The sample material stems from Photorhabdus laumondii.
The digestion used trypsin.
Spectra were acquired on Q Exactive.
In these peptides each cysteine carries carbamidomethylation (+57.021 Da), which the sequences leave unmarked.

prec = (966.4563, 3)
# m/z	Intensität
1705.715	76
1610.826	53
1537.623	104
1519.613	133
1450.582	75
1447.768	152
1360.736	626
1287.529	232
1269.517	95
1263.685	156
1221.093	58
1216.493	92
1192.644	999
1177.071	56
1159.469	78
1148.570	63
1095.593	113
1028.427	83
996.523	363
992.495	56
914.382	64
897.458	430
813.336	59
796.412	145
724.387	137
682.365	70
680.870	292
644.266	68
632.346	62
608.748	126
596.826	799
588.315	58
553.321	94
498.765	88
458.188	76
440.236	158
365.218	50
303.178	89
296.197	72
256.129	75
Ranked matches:
#1 IGDGDSGPNTGGMGAYSPAPVVTNEIHQR [firm, 99%]
Molecular formula: C121H189N37O44S
Theoretical neutral mass: 2896.3410 Da
Backbone bonds with an ion: 21 of 28
Species: Photorhabdus laumondii
Neutral mass: 2896.347 Da
Explained peaks: [(303.178, "y2"), (440.236, "y3"), (553.321, "y4"), (682.365, "y5"), (796.412, "y6"), (897.458, "y7"), (996.523, "y8"), (498.765, "y8++"), (1095.593, "y9"), (1192.644, "y10"), (596.826, "y10++"), (1263.685, "y11"), (632.346, "y11++"), (1360.736, "y12"), (680.870, "y12++"), (1447.768, "y13"), (724.387, "y13++"), (1610.826, "y14"), (992.495, "y19++"), (1148.570, "y22++"), (1177.071, "y23++"), (458.188, "b5"), (813.336, "b9"), (914.382, "b10"), (1028.427, "b12"), (1159.469, "b13"), (1216.493, "b14"), (1287.529, "b15"), (1450.582, "b16"), (1537.623, "b17"), (1705.715, "b19"), (588.315, "y10-NH3++"), (1269.517, "b15-H2O"), (1519.613, "b17-H2O"), (256.129, "internal SPA"), (296.197, "internal PVV"), (365.218, "internal PAPV")]